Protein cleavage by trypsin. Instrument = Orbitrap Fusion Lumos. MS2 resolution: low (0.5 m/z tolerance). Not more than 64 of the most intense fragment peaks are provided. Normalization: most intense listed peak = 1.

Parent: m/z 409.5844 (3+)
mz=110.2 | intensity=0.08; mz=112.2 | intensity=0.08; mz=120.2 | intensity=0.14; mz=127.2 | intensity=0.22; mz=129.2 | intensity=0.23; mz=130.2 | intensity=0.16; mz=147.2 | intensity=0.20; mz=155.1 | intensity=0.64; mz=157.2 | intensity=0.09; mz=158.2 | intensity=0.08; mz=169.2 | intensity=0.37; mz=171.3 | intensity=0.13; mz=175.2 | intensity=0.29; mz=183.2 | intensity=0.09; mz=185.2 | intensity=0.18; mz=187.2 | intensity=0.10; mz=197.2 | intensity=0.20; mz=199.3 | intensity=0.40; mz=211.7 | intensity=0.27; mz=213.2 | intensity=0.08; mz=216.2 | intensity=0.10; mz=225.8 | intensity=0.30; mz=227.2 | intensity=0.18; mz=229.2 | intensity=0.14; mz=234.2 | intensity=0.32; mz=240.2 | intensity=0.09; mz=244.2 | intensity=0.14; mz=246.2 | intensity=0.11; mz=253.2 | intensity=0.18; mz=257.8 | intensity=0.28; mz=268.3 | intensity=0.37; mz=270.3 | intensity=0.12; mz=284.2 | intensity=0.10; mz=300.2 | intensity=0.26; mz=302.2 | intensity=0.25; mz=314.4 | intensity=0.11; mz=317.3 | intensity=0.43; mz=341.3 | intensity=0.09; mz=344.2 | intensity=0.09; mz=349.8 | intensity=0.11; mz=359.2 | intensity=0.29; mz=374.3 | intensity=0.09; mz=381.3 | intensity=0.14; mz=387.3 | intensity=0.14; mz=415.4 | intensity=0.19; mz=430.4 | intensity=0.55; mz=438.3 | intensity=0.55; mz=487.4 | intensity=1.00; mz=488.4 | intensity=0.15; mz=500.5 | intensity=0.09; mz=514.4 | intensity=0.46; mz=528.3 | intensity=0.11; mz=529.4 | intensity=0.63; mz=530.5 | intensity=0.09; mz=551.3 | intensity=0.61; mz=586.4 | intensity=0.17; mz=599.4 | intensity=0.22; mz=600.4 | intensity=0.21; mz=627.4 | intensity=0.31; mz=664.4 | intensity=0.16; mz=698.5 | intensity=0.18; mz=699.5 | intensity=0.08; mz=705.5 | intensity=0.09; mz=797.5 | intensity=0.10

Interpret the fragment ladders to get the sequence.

The precursor's neutral mass is 1225.731 Da, given m/z 409.5844 and charge 3+.

y ions read from the C-terminal end; the starting point is water plus a proton (19.018):
y1 175.2: +156.2 = R
y2 246.2: +71.0 = A
y3 317.3: +71.1 = A
y4 430.4: +113.1 = L/I
y5 529.4: +99.0 = V
Last y ion to whole peptide (MH+): 697.3 = a gap that this step does not resolve

The b series goes from the N-terminus, and its starting value is a proton (1.007):
b2 270.3: +269.3 = possibly L/I + R
b4 514.4: +244.1 = possibly D + E, or F + P, or L/I + M, or M(+15.99) + P
b5 627.4: +113.0 = L/I
b6 698.5: +71.1 = A
b7 797.5: +99.0 = V

What the steps support is (269.3 Da)(244.1 Da)LAVLAAR; they leave the rest open. L = Leu or Ile.

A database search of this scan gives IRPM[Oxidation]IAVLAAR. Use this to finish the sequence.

The gap of 269.3 is IR, calculated 269.185.
The gap of 244.1 is PM[Oxidation], calculated 244.088.
Calculated mass 1225.733 Da; observed 1225.731 Da.

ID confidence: 0.99
Fragment assignments: 157.2 y1-H2O, 175.2 y1, 229.2 y2-NH3, 246.2 y2, 253.2 b2-NH3, 257.8 b4++, 270.3 b2, 300.2 y3-NH3, 314.4 b5++, 317.3 y3, 349.8 b6++, 430.4 y4, 514.4 b4, 529.4 y5, 530.5 y5 13C, 627.4 b5, 698.5 b6, 699.5 b6 13C, 797.5 b7